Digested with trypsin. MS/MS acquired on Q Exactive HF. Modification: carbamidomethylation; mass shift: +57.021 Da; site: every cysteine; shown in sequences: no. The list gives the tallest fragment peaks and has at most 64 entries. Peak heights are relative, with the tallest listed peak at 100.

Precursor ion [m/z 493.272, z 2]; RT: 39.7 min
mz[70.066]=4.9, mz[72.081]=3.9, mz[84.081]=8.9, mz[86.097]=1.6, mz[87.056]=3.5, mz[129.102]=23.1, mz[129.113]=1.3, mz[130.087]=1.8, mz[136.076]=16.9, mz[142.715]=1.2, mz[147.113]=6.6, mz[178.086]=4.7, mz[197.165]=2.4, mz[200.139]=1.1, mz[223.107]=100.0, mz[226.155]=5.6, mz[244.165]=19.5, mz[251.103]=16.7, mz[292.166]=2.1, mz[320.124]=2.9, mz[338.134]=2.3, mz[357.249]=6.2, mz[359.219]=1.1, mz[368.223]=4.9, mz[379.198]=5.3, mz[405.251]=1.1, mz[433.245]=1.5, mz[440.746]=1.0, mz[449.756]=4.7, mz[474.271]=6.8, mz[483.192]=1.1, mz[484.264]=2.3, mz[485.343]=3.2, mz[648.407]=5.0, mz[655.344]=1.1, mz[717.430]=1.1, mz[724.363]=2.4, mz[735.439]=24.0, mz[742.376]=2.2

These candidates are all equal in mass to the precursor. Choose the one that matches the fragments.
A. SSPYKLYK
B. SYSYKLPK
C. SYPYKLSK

Final answer: B, SYSYKLPK. Totals of matched b and y ions: 2 for A, 11 for B and 5 for C.

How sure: very high
Fragment assignments: {"147.113": "y1", "244.165": "y2", "357.249": "y3", "485.343": "y4", "648.407": "y5", "735.439": "y6", "368.223": "y6²⁺", "449.756": "y7²⁺", "251.103": "b2", "338.134": "b3", "742.376": "b6", "129.102": "y1-H2O", "130.087": "y1-NH3", "226.155": "y2-H2O", "717.430": "y6-H2O", "359.219": "y6-H2O²⁺", "440.746": "y7-H2O²⁺", "320.124": "b3-H2O", "483.192": "b4-H2O", "724.363": "b6-H2O", "223.107": "a2", "484.264": "prec-H2O²⁺", "292.166": "int YK", "379.198": "int SYK", "405.251": "int YKL", "70.066": "imm P", "84.081": "imm K-NH3", "86.097": "imm L/I", "136.076": "imm Y"}